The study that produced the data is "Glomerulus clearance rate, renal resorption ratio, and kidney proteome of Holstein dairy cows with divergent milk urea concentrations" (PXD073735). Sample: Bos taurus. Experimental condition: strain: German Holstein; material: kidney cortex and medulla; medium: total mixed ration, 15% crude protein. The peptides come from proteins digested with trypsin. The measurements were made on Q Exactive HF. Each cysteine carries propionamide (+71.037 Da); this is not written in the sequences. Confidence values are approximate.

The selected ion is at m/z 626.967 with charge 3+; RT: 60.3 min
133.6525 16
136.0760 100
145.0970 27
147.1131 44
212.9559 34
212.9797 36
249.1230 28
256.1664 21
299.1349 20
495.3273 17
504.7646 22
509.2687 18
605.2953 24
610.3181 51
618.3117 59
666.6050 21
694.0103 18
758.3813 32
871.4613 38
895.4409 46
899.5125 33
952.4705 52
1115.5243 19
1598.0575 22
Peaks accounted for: 147.11 (y1 +K); 509.27 (y4 +NTF); 610.32 (y5 +T); 895.44 (y8 +GDL); 952.47 (y9 +G); 1115.52 (y10 +Y); 145.10 (a2); 249.12 (int(TF)); 136.08 (immonium Y)
Likeliest peptide: ATSQTFQYGGDLTNTFK - 90%
Modifications: none; Chemical formula: C83H123N21O29; Calculated mass: 1877.8796 Da; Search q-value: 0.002; Protein match: Integrin alpha-2 (ITGA2, P53710); Position in protein: 227-243; Residues the ladder does not order: A1-Q7, G10-L12, N14-F16